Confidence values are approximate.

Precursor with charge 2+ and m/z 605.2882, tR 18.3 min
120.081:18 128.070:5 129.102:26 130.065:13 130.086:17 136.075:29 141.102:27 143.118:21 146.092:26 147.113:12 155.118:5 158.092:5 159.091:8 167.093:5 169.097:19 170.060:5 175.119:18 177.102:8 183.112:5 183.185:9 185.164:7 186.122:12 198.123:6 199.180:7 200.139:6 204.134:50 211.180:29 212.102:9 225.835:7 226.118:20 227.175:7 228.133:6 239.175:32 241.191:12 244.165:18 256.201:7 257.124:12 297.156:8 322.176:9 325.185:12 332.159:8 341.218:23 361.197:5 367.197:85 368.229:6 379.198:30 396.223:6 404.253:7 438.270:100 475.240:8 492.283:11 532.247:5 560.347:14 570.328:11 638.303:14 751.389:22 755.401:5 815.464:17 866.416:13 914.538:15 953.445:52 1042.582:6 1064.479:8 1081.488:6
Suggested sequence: (cam)-AQSDLYNWR, 75%; alternatively something unlisted, 25%
Peak identities:
mz,ion
136.075,immonium Y
158.092,y_1-NH3
159.091,immonium W
175.119,y_1
257.124,b_2
361.197,y_2
475.240,y_3
532.247,y_8-H2O 2+
638.303,y_4
751.389,y_5
866.416,y_6
953.445,y_7
1064.479,y_8-NH3

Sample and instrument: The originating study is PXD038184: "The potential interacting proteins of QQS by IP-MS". Sample origin: Arabidopsis thaliana. The study looks for proteins that interact with QQS during Arabidopsis pollen development. Anther proteins from wild type and from plants overexpressing tagged QQS (35S:QQS-Flag or 35S:QQS-GFP) at flower stages 12-15 were immunoprecipitated with anti-Flag or GFP-Trap beads and analysed by mass spectrometry. Recorded for this sample: material: anthers; time: flower stage 12-15; extract: immunoprecipitate. Digested with trypsin. Tandem mass spectra were obtained on LTQ by means of HCD fragmentation.